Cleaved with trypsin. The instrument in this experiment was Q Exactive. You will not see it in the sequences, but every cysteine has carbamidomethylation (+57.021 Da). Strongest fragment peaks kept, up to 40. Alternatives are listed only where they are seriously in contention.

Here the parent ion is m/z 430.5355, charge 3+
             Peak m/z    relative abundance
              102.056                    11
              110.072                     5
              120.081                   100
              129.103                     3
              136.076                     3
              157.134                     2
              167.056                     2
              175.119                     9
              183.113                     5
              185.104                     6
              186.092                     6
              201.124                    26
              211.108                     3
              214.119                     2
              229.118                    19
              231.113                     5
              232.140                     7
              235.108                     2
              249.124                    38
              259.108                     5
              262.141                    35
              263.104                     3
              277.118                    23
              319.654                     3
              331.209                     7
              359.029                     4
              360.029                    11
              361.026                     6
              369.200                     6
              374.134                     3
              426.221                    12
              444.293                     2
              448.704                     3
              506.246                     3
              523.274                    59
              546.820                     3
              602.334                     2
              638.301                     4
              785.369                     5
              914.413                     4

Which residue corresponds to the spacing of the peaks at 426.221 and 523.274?
Delta = 97.053; match: proline (P) (residue mass 97.053).

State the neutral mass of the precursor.
1288.585 Da, the result of (m/z minus 1.00728) times 3.

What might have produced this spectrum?
1. FEVEFDPGHGR (very strong, 99%)

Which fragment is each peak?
{"y1": 175.119, "y2": 232.140, "y3": 369.200, "y3(2+)": 185.104, "y4": 426.221, "y5": 523.274, "y5(2+)": 262.141, "y6": 638.301, "y6(2+)": 319.654, "y7": 785.369, "y8": 914.413, "b2": 277.118, "y5-17": 506.246, "y8-18(2+)": 448.704, "b2-18": 259.108, "a2": 249.124, "internal EV-28": 201.124, "internal EV-18": 211.108, "internal EV": 229.118, "internal FD-28": 235.108, "internal FD": 263.104, "imm(E)": 102.056, "imm(H)": 110.072, "imm(F)": 120.081}

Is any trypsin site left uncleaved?
Missed sites: 0.

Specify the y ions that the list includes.
y1, y2, y3, y4, y5, y6, y7 and y8.

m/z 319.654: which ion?
Ion: y6(2+). m/z: 319.654. Corresponds to the last 6 residues (DPGHGR), charge 2+.

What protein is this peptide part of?
DUF2218 domain-containing protein (Pden_3650, A1B873), residues 32 to 42.